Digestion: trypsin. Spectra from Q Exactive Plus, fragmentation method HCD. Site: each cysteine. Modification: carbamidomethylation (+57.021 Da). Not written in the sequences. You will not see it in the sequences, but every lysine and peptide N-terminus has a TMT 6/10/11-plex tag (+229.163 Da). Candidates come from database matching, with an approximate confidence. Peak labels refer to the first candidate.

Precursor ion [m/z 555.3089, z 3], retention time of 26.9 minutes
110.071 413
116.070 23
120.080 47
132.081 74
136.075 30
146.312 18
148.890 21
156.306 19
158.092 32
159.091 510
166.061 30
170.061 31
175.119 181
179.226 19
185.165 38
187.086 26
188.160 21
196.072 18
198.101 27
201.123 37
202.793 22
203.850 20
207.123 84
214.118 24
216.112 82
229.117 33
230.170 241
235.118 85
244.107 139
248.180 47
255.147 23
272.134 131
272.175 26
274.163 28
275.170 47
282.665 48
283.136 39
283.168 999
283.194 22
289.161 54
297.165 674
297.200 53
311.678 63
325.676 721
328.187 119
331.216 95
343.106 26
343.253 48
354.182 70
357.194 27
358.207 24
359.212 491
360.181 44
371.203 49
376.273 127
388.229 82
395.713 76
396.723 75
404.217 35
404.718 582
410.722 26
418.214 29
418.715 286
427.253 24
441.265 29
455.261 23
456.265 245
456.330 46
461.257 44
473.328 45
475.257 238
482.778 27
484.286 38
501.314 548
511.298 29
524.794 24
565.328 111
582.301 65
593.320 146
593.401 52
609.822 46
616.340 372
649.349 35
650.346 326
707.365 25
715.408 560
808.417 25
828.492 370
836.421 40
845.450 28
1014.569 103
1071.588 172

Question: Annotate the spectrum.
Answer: y1 +R = 175.119 | y2 +N = 289.161 | y3 +V = 388.229 | y4 +L = 501.314 | y5 +D = 616.340 | y6 +V = 715.408 | y6²⁺ = 358.207 | y7 +L = 828.492 | y8 +W = 1014.569 | y9 +G = 1071.588 | b1 +E = 359.212 | b2 +P = 456.265 | b3 +H = 593.320 | b3²⁺ = 297.165 | b4 +G = 650.346 | b4²⁺ = 325.676 | b5 +W = 836.421 | b5²⁺ = 418.715 | b6²⁺ +L = 475.257 | b7²⁺ +V = 524.794 | b8²⁺ +D = 582.301 | y1-NH3 = 158.092 | y2-NH3 = 272.134 | y3-NH3 = 371.203 | y4-NH3 = 484.286 | a1 = 331.216 | a3 = 565.328 | internal DL-CO = 201.123 | internal PH-CO = 207.123 | internal VN = 214.118 | internal GW-CO = 216.112 | internal DL = 229.117 | internal PH = 235.118 | internal GW = 244.107 | internal LVD = 328.187 | internal VDLV = 427.253 | Imm-H = 110.071 | Imm-W = 159.091 | cleaved tag = 230.170

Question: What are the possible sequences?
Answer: EPHGWLVDLVNR
ID confidence: 99%

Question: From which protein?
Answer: Ubiquitin carboxyl-terminal hydrolase 24 (USP24, A0A8V0ZQ83), residues 270 to 281.

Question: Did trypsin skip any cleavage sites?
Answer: Zero.

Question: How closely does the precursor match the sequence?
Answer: Taking 555.3088 as the calculated m/z, the error equals +0.2 ppm.

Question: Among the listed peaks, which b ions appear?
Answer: b1, b2, b3, b4, b5, b6, b7 and b8.